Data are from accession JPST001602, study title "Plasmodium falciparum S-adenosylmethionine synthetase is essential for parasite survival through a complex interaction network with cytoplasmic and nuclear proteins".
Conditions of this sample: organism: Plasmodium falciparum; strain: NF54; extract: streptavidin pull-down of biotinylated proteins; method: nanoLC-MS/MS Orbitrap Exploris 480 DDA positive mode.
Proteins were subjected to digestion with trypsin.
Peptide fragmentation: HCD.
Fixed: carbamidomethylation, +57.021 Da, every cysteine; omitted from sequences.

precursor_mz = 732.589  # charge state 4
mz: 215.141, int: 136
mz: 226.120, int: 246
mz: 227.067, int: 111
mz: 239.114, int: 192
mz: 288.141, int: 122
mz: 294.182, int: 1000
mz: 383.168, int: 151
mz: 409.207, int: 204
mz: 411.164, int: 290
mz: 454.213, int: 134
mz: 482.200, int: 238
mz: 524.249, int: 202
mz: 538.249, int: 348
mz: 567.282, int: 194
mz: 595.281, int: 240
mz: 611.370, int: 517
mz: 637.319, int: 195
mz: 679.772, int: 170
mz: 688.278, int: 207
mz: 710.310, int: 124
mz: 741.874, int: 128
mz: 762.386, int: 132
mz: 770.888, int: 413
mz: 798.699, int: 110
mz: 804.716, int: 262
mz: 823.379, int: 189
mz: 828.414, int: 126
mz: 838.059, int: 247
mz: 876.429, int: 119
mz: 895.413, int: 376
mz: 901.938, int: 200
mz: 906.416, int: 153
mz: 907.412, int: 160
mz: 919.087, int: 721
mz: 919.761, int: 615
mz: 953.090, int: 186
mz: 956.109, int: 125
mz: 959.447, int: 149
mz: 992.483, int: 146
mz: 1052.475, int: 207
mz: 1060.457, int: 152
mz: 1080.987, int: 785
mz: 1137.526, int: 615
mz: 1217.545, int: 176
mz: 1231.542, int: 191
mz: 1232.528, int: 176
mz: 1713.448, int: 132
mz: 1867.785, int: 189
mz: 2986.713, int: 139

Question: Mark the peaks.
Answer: y2 +FK (294.18), y3 +D (409.21), y4 +E (538.25), y5 +V (637.32), y12(2+) (770.89), y14(2+) +FD (901.94), y15(2+) +D (959.45), y17(2+) +GE (1052.48), y18(2+) +G (1080.99), y19(2+) +L (1137.53), y21(3+) +TH (838.06), y23(3+) +GD (895.41), y24(3+) +A (919.09), b3-H2O (226.12), TH internal (239.11), GDTH internal (411.16)

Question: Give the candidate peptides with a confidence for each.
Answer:
1) ATAGDTHLGGEDFDNRLVNFCVEDFK: firm, 99%